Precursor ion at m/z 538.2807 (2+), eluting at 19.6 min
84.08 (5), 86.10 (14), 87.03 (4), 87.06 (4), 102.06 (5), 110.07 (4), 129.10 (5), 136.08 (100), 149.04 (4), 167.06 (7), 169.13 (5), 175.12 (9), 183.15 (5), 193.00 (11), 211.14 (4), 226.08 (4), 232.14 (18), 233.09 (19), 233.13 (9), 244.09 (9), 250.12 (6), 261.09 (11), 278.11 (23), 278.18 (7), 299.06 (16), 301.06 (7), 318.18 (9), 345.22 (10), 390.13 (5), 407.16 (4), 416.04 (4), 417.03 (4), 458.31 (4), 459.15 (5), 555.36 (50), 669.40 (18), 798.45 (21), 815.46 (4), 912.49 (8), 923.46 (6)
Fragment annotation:
m/z 175.12: y1
m/z 232.14: y2
m/z 345.22: y3
m/z 458.31: y4
m/z 555.36: y5
m/z 278.18: y5^2
m/z 669.40: y6
m/z 798.45: y7
m/z 912.49: y8
m/z 278.11: b2
m/z 407.16: b3
m/z 261.09: b2-NH3
m/z 390.13: b3-NH3
m/z 250.12: a2
m/z 183.15: internal PI-CO
m/z 211.14: internal PI
m/z 226.08: internal NE-H2O
m/z 244.09: internal NE
m/z 86.10: imm(L/I)
m/z 87.06: imm(N)
m/z 102.06: imm(E)
m/z 136.08: imm(Y)
Peptide call: YNENPIIGR
Certainty: firm
Calculated monoisotopic mass: 1074.5458 Da
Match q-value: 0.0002
Protein: Beta-1,4-mannooligosaccharide phosphorylase (RIL182_01100, C7G6G1)
Location: 31-39
Taxon: Roseburia intestinalis
Neutral mass: 1074.547 Da
Order not shown by the fragments: none

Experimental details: Species: Roseburia intestinalis L1-82. Recorded for this sample: strain: L1-82; genome: PRJNA30005; medium: YCFA with 0.5% acetylated galactoglucomannan; time: mid-exponential phase. Proteins were digested with trypsin. The instrument in this experiment was Q Exactive; ions were fragmented by HCD.